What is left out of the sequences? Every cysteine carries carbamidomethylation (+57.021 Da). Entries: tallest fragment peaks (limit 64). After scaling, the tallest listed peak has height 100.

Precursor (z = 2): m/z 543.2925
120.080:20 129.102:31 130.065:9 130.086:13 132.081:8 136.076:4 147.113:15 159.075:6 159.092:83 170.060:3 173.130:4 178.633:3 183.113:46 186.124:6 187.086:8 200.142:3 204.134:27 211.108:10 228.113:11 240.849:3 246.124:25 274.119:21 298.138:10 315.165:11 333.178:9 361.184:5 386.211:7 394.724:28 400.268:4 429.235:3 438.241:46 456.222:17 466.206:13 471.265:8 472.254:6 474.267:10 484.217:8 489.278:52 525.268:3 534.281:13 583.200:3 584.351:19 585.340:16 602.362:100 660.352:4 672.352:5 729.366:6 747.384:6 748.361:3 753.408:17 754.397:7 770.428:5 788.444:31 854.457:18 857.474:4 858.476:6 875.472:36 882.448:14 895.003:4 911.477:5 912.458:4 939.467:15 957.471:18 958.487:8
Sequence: (-17.03)-QVSWLREGK, favoured, 70%
Precursor neutral mass: 1084.570 Da
Ion assignments:
120.080 20 ?
129.102 31 y1-H2O+
130.065 9 ?
130.086 13 y1-NH3+
132.081 8 ?
136.076 4 ?
147.113 15 y1+
159.075 6 ?
159.092 83 imm(W)
170.060 3 ?
173.130 4 ?
178.633 3 ?
183.113 46 a2+
186.124 6 y2-H2O+
187.086 8 ?
200.142 3 ?
204.134 27 y2+
211.108 10 b2+
228.113 11 ?
240.849 3 ?
246.124 25 SW-CO internal
274.119 21 SW internal
298.138 10 b3+
315.165 11 y3-H2O+
333.178 9 y3+
361.184 5 ?
386.211 7 y6-NH3++
394.724 28 y6++
400.268 4 ?
429.235 3 y7-H2O++
438.241 46 y7++
456.222 17 a4+
466.206 13 b4-H2O+
471.265 8 y4-H2O+
472.254 6 y4-NH3+
474.267 10 ?
484.217 8 b4+
489.278 52 y4+
525.268 3 ?
534.281 13 p-H2O++
583.200 3 ?
584.351 19 y5-H2O+
585.340 16 y5-NH3+
602.362 100 y5+
660.352 4 ?
672.352 5 ?
729.366 6 ?
747.384 6 ?
748.361 3 ?
753.408 17 b6+
754.397 7 ?
770.428 5 y6-H2O+
788.444 31 y6+
854.457 18 a7+
857.474 4 ?
858.476 6 ?
875.472 36 y7+
882.448 14 b7+
895.003 4 ?
911.477 5 a8+
912.458 4 ?
939.467 15 b8+
957.471 18 ?
958.487 8 ?

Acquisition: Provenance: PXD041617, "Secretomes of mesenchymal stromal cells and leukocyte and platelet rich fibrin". Species: Homo sapiens. The sample: material: L-PRF conditioned medium; extract: conditioned medium, 3 kDa ultrafiltration. For digestion, trypsin was used. Recorded with HCD fragmentation (instrument: LTQ Orbitrap Elite).